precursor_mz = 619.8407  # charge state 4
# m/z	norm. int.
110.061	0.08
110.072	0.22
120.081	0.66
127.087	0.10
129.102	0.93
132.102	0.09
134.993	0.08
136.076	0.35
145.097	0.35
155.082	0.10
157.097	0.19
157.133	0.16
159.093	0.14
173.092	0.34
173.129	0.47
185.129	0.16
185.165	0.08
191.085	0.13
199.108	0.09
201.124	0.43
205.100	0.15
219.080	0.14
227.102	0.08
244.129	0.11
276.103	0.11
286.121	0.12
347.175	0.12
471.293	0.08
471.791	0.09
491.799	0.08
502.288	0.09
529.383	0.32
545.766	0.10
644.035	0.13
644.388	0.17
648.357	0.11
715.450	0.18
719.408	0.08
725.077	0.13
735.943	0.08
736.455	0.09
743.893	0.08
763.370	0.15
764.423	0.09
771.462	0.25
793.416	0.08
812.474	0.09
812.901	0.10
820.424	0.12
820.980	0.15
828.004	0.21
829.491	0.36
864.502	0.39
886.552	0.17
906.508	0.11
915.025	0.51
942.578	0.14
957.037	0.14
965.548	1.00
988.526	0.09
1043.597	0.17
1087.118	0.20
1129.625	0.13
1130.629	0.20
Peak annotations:
ion	m/z
y1 +L	132.102
y4 +LRK	529.383
y6 +AD	715.450
y7 +N	829.491
y8 +L	942.578
y8++	471.791
y14++	820.980
y15++ +S	864.502
y16++ +T	915.025
y17++ +T	965.548
y17+++	644.035
y19++ +GV	1043.597
y20++ +S	1087.118
y20+++	725.077
b2 +AT	173.092
y16-NH3++	906.508
y17-NH3++	957.037
b2-H2O	155.082
b3-H2O	286.121
a2	145.097
int(GV-CO)	129.102
int(GV)	157.097
int(VT-CO)	173.129
int(MS-CO)	191.085
int(VT)	201.124
int(MS)	219.080
int(SGV)	244.129
int(MSG)	276.103
imm F	120.081
Best match: ATMSGVTTSLRFPGQLNADLRKL (confidence 99%)
Theoretical neutral mass: 2475.3268 Da; Precursor mass error: +2.8 ppm; Cleavages seen: 12 of 22

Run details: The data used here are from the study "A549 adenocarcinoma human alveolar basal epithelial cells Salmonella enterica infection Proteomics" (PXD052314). Species listed for the study: Escherichia coli and Homo sapiens. Recorded for this sample: strain: A549; material: cells. These peptides were analyzed without prior protease digestion. Instrument and fragmentation method: Orbitrap Exploris 480, HCD.